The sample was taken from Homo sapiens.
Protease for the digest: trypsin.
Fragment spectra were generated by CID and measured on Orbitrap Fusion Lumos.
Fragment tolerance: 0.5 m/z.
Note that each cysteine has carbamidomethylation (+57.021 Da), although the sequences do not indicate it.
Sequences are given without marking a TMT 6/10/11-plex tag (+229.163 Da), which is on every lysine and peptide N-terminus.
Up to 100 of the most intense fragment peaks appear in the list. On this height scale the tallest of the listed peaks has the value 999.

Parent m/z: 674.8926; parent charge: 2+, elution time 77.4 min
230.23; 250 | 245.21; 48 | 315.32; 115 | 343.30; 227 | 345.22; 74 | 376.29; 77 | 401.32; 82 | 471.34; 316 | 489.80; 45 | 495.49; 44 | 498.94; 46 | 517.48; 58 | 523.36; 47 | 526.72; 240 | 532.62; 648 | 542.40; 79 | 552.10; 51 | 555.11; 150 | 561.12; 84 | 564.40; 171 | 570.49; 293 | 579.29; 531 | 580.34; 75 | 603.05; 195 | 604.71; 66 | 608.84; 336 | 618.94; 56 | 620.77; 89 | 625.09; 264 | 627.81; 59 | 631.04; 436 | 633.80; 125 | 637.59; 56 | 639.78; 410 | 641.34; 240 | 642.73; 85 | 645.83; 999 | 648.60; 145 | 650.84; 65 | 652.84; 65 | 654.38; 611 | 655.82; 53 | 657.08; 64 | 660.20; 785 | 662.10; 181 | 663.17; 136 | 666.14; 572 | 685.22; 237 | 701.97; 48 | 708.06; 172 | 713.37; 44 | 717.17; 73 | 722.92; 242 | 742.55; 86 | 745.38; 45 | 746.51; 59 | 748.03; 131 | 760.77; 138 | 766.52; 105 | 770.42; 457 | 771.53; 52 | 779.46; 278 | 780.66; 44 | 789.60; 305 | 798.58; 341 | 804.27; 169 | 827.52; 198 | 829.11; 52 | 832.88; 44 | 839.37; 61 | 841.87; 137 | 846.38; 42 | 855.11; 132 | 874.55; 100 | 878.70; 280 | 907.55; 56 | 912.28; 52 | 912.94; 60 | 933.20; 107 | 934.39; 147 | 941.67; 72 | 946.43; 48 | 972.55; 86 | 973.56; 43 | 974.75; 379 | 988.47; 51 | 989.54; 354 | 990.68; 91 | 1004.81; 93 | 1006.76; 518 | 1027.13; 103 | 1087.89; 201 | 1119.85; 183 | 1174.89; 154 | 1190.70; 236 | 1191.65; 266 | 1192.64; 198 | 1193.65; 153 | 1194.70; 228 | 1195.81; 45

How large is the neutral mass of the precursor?
1347.771 Da, obtained as 2 × (m/z − 1.00728).

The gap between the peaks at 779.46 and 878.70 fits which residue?
The step is 99.24; valine (V) has residue mass 99.07 and matches it.

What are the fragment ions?
- 579.29: y5
- 779.46: y7 +AE
- 878.70: y8 +V
- 1006.76: y9 +Q
- 343.30: b1 +L
- 471.34: b2 +Q
- 570.49: b3 +V
- 641.34: b4 +A
- 770.42: b5 +E
- 827.52: b6 +G
- 974.75: b7 +F
- 1174.89: b9 +IS
- 245.21: y2-NH3
- 988.47: y9-H2O
- 315.32: a1
- 542.40: a3
- 666.14: prec-H2O++
- 580.34: y5 13C
- 771.53: b5 13C

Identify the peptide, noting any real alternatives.
- LQVAEGFISR, probability 99%

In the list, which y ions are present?
y5, y7, y8 and y9.

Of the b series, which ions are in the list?
b1, b2, b3, b4, b5, b6, b7 and b9.